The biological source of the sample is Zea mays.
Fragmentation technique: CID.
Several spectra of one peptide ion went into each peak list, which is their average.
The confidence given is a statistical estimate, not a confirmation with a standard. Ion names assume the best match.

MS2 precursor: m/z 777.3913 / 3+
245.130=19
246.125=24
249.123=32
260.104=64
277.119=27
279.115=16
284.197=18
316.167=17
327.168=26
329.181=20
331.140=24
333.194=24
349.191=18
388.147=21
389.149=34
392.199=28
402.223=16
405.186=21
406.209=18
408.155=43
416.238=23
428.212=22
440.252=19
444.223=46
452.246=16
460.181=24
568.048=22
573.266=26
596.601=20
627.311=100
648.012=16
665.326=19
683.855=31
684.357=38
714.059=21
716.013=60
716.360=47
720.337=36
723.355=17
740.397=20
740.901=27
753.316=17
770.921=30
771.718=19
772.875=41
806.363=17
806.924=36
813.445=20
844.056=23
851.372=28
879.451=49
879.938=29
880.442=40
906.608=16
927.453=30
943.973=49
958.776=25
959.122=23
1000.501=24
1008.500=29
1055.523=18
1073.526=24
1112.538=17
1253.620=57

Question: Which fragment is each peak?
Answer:
316.167,b3
327.168,internal PTGA
329.181,internal KEA
331.140,internal AMQ
349.191,y3
389.149,internal MQE
392.199,internal FMI
408.155,internal EFM
416.238,a4
444.223,b4
460.181,internal AMQE
573.266,b5
627.311,y12++
683.855,y13++
684.357,y13++ isotope
716.013,y19+++
716.360,y19+++ isotope
720.337,b6
740.397,y14++
740.901,y14++ isotope
771.718,parent-NH3+++
851.372,b7
879.451,y16++
879.938,y16++ isotope
880.442,y16++ 2nd isotope
927.453,y8
943.973,y17++
1055.523,y10
1073.526,y19++
1253.620,y12

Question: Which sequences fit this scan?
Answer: LAMQEFMILPTGASSFKEAMK
Posterior probability: 95%